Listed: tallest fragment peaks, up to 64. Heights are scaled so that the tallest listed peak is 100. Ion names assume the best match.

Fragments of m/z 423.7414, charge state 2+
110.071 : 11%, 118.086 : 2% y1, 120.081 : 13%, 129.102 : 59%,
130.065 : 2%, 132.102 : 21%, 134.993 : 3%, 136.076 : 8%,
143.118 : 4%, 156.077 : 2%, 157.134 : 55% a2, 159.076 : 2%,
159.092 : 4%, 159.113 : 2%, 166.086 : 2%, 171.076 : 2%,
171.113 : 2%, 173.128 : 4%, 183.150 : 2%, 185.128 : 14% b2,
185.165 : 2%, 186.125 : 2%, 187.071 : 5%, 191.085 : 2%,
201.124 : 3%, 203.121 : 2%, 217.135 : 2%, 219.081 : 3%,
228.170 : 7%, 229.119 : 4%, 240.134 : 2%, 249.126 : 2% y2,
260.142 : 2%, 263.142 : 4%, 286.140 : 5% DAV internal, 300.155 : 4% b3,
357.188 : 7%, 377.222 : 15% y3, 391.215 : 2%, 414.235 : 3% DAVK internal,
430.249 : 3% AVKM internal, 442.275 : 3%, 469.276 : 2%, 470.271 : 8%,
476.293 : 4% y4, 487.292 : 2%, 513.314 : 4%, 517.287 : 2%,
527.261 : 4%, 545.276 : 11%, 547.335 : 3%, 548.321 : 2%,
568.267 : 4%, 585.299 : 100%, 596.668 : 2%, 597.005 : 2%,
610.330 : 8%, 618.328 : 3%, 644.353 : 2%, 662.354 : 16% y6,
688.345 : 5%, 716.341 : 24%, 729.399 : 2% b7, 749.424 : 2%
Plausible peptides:
#1 ALDAVKMV	almost certain, 99%
Calculated monoisotopic mass: 845.4681 Da
Precursor mass error: +0.2 ppm
Bond coverage: 6 of 7
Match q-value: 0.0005
Source protein: T-complex protein 1 subunit gamma (CCT3, P49368)
Location: 176-183
Protein's organism: Homo sapiens
Measured neutral mass: 845.468 Da
Residues whose order the peaks leave open: A1-L2

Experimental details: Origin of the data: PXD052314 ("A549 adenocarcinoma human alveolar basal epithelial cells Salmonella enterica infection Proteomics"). Organisms in this study: Escherichia coli and Homo sapiens. Sample conditions: strain: A549; material: cells. No protease digestion was performed before the peptides were measured. Run on Orbitrap Exploris 480, fragmented with HCD.